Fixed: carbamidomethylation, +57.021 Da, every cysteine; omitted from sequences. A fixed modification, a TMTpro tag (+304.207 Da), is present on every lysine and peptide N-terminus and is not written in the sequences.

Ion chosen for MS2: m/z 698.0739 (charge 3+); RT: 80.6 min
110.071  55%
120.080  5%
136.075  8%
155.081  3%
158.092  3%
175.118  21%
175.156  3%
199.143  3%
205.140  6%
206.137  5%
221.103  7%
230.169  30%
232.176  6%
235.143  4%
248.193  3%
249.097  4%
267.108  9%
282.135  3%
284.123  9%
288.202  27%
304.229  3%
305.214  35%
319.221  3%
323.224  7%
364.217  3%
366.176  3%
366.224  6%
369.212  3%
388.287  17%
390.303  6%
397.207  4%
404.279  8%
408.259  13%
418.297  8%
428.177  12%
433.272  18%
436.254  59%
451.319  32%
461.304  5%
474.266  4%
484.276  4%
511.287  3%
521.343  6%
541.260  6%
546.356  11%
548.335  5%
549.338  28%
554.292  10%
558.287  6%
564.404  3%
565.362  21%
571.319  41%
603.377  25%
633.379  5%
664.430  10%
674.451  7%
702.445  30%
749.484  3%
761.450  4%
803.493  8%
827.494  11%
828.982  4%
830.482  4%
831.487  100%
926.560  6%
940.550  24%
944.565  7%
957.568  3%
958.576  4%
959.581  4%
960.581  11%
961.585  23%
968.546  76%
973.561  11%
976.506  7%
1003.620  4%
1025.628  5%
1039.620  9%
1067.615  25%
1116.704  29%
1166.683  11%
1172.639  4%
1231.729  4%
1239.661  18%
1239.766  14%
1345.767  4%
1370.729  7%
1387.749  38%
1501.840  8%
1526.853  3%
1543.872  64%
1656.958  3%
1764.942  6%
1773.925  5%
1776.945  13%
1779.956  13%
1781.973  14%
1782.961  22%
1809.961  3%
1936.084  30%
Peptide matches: {"MIPTNDLKPGELR": "near certain"}
Modifications: only the fixed ones
Monoisotopic mass: 2091.2007 Da
Precursor mass error: -0.4 ppm
Matched intensity: 31%
Cleavages seen: 10 of 12
Specificity: one end was not made by the enzyme
Residues whose order the peaks leave open: P3-T4, G10-E11
Fragment annotation: y1-NH3 (158.092), y1 (175.118), int. PGE (284.123), y2 (288.202), tag ion (305.214), int. PGEL (397.207), a1 (408.259), int. PTND (428.177), b1 (436.254), y4 (474.266), a2 (521.343), int. PTNDL (541.260), b2 (549.338), y5-NH3 (554.292), y5 (571.319), b8(2+) (761.450), y12(2+) (828.982), int. PTNDLK (973.561), b6 (976.506), y6 (1003.620), y7 (1116.704), y8 (1231.729), y9 (1345.767), y11-NH3 (1526.853), y11 (1543.872), y12 (1656.958)

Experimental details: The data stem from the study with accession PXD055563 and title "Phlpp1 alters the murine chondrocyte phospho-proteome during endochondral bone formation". Species: Mus musculus. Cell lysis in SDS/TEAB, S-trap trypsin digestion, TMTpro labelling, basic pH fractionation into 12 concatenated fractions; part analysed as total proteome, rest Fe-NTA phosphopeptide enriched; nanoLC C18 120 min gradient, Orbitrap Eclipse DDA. Sample details: material: chondrocytes; extract: total protein (unenriched); fraction: 12. The digestion used trypsin.